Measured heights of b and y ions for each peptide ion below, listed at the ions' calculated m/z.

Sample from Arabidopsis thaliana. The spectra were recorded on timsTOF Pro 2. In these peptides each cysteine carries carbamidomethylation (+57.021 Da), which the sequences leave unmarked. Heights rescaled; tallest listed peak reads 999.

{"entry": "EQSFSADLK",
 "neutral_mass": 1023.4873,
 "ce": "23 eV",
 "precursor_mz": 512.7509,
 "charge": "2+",
 "mass": [258.108,345.140,375.224,446.261,533.293,579.241,680.361,765.305,767.393,895.452],
 "I": [736,728,619,875,875,488,364,558,999,705],
 "label": ["b2","b3","y3","y4","y5","b5","y6","b7","y7","y8"]}

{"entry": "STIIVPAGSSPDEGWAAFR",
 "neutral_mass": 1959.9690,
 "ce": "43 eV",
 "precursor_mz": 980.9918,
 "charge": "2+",
 "mass": [302.171,415.255,464.262,514.324,707.362,739.435,1135.517,1222.549,1350.607,1447.660,1497.722,1546.729],
 "I": [176,917,664,999,555,450,313,66,313,384,49,159],
 "label": ["b3","b4","y4","b5","y6","b8","y10","y11","y13","y14","b15","y15"]}

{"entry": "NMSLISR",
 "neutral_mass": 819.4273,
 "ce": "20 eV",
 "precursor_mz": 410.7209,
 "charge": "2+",
 "mass": [333.123,375.235,488.319,575.351,706.392],
 "I": [402,818,299,999,75],
 "label": ["b3","y3","y4","y5","y6"]}

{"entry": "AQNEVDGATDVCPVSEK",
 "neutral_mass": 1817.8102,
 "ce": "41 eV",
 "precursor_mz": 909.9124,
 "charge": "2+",
 "mass": [363.187,443.188,542.257,559.309,714.305,719.339,785.342,933.435,1001.417,1034.482,1100.485,1105.519,1162.541,1277.568],
 "I": [999,566,733,658,949,741,708,599,624,92,183,691,358,458],
 "label": ["y3","b4","b5","y5","b7","y6","b8","y8","b10","y9","b11","y10","y11","y12"]}

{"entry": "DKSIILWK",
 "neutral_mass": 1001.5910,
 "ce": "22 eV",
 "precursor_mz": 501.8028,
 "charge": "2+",
 "mass": [331.161,446.276,559.360,670.413,672.444,759.476,856.493],
 "I": [818,466,714,999,504,818,999],
 "label": ["b3","y3","y4","b6","y5","y6","b7"]}

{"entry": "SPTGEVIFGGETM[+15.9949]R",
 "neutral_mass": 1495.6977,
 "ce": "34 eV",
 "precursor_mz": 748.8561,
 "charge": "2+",
 "mass": [286.140,343.161,472.204,571.272,609.266,666.288,684.356,813.356,831.425,926.440,1025.508,1175.558,1211.573,1312.620],
 "I": [762,993,557,563,922,480,634,999,211,359,506,557,192,224],
 "label": ["b3","b4","b5","b6","y5","y6","b7","y7","b8","y8","y9","b12","y11","y12"]}

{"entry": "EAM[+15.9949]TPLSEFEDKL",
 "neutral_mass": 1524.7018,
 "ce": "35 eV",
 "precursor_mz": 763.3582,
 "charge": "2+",
 "mass": [260.197,348.122,375.224,449.170,504.266,546.223,651.335,746.339,780.377,867.409,980.494,1022.450,1077.546,1151.493,1178.594],
 "I": [924,62,561,452,622,233,602,759,274,342,999,246,616,322,547],
 "label": ["y2","b3","y3","b4","y4","b5","y5","b7","y6","y7","y8","b9","y9","b10","y10"]}

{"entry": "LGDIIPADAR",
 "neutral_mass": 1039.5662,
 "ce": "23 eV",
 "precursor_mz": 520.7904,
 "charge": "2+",
 "mass": [246.156,286.140,399.224,432.220,512.308,529.273,642.357,755.441,870.468,927.489],
 "I": [398,156,718,539,827,812,999,624,195,211],
 "label": ["y2","b3","b4","y4","b5","y5","y6","y7","y8","y9"]}

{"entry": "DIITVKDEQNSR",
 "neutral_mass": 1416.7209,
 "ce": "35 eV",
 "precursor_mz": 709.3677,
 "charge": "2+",
 "mass": [342.202,376.194,443.250,633.295,748.322,876.417,975.485,1076.533,1189.617],
 "I": [941,597,999,690,539,474,518,230,625],
 "label": ["b3","y3","b4","y5","y6","y7","y8","y9","y10"]}

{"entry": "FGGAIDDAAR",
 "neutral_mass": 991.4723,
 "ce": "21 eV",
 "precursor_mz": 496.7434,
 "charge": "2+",
 "mass": [432.220,446.240,547.247,660.331,731.368,788.390,845.411],
 "I": [235,595,999,672,224,540,879],
 "label": ["y4","b5","y5","y6","y7","y8","y9"]}